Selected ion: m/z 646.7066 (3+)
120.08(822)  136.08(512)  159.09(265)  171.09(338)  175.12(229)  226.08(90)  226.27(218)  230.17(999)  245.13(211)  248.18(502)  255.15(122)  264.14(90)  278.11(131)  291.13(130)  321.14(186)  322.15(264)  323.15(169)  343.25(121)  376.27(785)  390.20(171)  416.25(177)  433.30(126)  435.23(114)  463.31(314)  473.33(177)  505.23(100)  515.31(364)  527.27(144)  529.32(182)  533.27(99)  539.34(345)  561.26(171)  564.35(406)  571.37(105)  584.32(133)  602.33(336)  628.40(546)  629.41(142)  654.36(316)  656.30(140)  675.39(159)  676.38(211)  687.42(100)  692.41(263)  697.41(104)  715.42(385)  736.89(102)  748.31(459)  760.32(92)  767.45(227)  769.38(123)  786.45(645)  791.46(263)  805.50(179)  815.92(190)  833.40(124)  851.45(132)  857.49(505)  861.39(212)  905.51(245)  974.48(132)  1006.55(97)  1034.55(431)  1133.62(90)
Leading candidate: (+229.16)-WVIYNEVIQTSK(+229.16)
Conf.: very strong, 99%
Not ruled out: -
Chemical formula: C85[13C]8H146N18[15N]2O24
Monoisotopic mass: 1937.1028 Da
Precursor mass error: -2.5 ppm
Explained intensity: 37%
Bonds covered: 11 of 11
From protein: Probable ATP-dependent RNA helicase DHX35 (DHX35, Q9H5Z1)
Position in protein: 652-663
Observed mass: 1937.098 Da
Fragment matches: 376.27 -> y1 +K(+229.16); 463.31 -> y2 +S; 564.35 -> y3 +T; 692.41 -> y4 +Q; 805.50 -> y5 +I; 416.25 -> b1 +(+229.16)-W; 515.31 -> b2 +V; 628.40 -> b3 +I; 791.46 -> b4 +Y; 905.51 -> b5 +N; 1034.55 -> b6 +E; 1133.62 -> b7 +V; 675.39 -> y4-NH3; 1006.55 -> a6; 136.08 -> imm(Y); 159.09 -> imm(W); 230.17 -> cleaved tag

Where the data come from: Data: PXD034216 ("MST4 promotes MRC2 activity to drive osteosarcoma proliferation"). This sample is of Homo sapiens origin. Sample details: strain: SaOS-2; material: osteosarcoma cells; tmt mix: MST4 overexpression and empty vector control, three replicates each. Digestion of the proteins employed trypsin. Tandem mass spectra were obtained on Orbitrap Fusion by means of HCD fragmentation.